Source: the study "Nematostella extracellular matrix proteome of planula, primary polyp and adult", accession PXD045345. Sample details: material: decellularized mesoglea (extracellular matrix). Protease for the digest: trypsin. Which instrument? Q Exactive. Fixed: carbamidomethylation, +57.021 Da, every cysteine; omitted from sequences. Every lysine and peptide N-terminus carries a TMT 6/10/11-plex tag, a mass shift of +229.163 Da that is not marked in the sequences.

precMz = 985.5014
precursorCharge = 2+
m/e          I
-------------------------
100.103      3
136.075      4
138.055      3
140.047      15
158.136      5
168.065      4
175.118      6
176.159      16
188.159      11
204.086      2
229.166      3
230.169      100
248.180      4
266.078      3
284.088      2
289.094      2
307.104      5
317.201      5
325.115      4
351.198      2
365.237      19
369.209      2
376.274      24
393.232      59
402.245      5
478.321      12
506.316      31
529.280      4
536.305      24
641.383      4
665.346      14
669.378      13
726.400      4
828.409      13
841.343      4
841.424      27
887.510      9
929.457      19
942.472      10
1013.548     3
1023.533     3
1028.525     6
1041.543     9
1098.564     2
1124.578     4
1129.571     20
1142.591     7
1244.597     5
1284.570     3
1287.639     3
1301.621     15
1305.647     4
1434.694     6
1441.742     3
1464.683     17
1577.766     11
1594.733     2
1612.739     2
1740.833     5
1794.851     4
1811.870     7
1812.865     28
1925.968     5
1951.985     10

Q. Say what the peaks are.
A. y1+ +K 376.274; y2+ +C 536.305; y3+ +E 665.346; y4+ +Y 828.409; y5+ +T 929.457; y6+ +V 1028.525; y7+ +T 1129.571; y8+ +D 1244.597; y9+ +G 1301.621; y10+ +Y 1464.683; y11+ +I 1577.766; b1+ +Y 393.232; b2+ +I 506.316; b3+ +Y 669.378; b4+ +G 726.400; b5+ +D 841.424; b6+ +T 942.472; b7+ +V 1041.543; b8+ +T 1142.591; b9+ +Y 1305.647; b10+ +E 1434.694; b11+ +C 1594.733; b7-H2O+ 1023.533; b8-H2O+ 1124.578; b9-H2O+ 1287.639; a1+ 365.237; a2+ 478.321; a3+ 641.383; a7+ 1013.548; immonium Y 136.075; whole tag 230.169

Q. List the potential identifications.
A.
- YIYGDTVTYECK [99%]

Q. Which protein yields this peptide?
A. Sushi domain-containing protein (NEMVEDRAFT_v1g98279, A7RZ29), residues 291 to 302.

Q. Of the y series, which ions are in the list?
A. y1, y2, y3, y4, y5, y6, y7, y8, y9, y10 and y11.